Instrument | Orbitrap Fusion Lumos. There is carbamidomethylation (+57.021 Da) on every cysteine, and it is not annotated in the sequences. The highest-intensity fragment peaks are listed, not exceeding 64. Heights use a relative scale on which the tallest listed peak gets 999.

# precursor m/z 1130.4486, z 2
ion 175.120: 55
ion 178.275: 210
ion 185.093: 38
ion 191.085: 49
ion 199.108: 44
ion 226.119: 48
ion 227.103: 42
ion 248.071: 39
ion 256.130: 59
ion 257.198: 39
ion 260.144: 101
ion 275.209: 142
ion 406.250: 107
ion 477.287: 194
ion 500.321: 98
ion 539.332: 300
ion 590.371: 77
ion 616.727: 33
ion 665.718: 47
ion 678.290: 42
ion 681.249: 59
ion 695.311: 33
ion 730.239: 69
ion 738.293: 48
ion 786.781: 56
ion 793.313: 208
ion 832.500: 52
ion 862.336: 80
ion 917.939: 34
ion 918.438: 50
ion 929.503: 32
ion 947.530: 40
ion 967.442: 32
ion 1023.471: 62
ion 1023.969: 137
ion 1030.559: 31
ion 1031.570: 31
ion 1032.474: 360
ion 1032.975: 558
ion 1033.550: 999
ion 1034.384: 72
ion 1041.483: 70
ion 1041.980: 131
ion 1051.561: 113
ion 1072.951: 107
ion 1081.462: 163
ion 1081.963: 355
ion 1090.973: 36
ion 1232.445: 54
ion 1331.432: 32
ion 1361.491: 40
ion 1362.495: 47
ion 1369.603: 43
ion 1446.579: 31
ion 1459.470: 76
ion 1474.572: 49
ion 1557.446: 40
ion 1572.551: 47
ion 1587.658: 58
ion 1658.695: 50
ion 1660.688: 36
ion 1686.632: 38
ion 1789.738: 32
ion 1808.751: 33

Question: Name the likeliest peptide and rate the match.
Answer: NDREYDS(ph)GDT(ph)DEIIAMKK (confidence 0.99)

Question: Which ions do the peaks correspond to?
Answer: 275.209 [y2], 406.250 [y3], 477.287 [y4], 590.371 [y5], 832.500 [y7], 947.530 [y8], 678.290 [b5], 793.313 [b6], 1557.446 [b12], 257.198 [y2-H2O], 1030.559 [y9-H3PO4], 1369.603 [y12-H3PO4], 862.336 [b7-H3PO4], 1034.384 [b9-H3PO4], 665.718 [b11-H3PO4²⁺], 1459.470 [b12-H3PO4], 730.239 [b12-H3PO4²⁺], 1572.551 [b13-H3PO4], 786.781 [b13-H3PO4²⁺], 1081.462 [prec-H3PO4²⁺], 1031.570 [y9-H3PO4 isotope], 1081.963 [prec-H3PO4²⁺ isotope]

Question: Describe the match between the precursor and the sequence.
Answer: Since the calculated m/z is 1130.4475, the error works out to +1.0 ppm.